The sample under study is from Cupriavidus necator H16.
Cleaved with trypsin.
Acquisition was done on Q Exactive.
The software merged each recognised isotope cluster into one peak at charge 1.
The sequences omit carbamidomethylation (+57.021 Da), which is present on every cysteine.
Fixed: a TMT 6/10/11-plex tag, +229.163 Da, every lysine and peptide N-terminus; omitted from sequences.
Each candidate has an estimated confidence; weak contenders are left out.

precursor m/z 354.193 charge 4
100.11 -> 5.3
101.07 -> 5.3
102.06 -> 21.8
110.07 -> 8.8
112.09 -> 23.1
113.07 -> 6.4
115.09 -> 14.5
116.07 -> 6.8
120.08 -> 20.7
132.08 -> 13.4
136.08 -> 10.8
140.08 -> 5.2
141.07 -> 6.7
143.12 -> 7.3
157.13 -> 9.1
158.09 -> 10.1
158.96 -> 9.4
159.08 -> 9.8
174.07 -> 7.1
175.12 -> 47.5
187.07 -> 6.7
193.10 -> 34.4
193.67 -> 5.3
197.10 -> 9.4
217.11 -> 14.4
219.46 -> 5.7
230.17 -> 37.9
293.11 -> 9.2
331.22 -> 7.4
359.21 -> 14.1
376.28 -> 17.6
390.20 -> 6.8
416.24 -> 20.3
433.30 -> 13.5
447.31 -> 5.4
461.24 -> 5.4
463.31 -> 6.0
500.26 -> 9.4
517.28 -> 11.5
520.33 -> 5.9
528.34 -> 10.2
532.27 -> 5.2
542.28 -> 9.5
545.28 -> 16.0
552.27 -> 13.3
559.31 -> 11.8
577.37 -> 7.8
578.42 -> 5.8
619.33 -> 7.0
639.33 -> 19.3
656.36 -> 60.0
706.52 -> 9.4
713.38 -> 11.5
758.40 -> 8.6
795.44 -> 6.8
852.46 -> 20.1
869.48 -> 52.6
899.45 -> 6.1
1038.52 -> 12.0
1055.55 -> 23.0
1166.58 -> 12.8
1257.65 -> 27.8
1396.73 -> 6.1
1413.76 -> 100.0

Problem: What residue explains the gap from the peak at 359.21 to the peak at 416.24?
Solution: The interval measures 57.03 and matches glycine (G), residue mass 57.02.

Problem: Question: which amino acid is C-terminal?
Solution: Arginine, R.

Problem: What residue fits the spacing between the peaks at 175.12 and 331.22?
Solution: It works out to 156.10, which fits arginine (R) (residue mass 156.10).

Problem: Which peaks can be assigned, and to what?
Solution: 102.06 = E immonium, 112.09 = R-NH3 immonium, 158.09 = y1-NH3, 175.12 = y1, 219.46 = y6^3, 230.17 = cleaved tag, 331.22 = y2, 359.21 = b1, 416.24 = b2, 517.28 = a3, 542.28 = b9^2, 545.28 = b3, 559.31 = y5, 639.33 = y6-NH3, 656.36 = y6, 758.40 = b5, 795.44 = y7-NH3, 852.46 = y8-NH3, 869.48 = y8, 1038.52 = y10-NH3, 1055.55 = y10, 1413.76 = p

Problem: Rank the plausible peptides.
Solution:
1) EGEGRPGGNRR (very high)

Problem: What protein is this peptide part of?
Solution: Small ribosomal subunit protein uS3 (rpsC, Q0K625), residues 236 to 246.

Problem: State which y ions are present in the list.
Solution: y1, y2, y5, y6, y8 and y10.

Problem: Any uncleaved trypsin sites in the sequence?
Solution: 1; cleavage was missed after R10.